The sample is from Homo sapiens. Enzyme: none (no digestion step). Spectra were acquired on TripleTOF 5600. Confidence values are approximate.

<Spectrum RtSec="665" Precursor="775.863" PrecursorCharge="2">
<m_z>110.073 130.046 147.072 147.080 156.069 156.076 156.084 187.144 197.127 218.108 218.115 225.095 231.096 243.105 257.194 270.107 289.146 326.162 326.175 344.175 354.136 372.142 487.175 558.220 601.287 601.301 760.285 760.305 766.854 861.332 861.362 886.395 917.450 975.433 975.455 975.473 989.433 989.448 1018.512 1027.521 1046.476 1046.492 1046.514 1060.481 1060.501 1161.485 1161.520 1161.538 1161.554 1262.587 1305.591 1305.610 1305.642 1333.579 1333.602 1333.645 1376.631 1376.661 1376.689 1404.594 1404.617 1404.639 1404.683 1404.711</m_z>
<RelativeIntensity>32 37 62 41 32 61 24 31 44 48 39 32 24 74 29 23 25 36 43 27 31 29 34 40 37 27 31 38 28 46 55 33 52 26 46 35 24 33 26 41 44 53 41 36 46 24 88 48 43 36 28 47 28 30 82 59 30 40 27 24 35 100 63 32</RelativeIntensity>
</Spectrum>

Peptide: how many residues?
14 residues.

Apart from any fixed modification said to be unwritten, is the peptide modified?
None.

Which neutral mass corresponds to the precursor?
It comes to 1549.711 Da, via (m/z − 1.00728) × 2.

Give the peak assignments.
156.08 -> y1+, 243.11 -> y2+, 372.14 -> y3+, 487.18 -> y4+, 558.22 -> y5+, 760.29 -> y7+, 861.33 -> y8+, 989.43 -> y9+, 1060.48 -> y10+, 344.18 -> b3+, 225.10 -> y2-H2O+, 354.14 -> y3-H2O+, 197.13 -> b2-H2O+, 326.18 -> b3-H2O+, 975.47 -> b9-H2O+, 1046.51 -> b10-H2O+, 1161.55 -> b11-H2O+, 187.14 -> a2+, 766.85 -> prec-H2O++, 110.07 -> immonium H

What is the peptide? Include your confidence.
LTEFAKTCVADESH
Chance of being right: 99%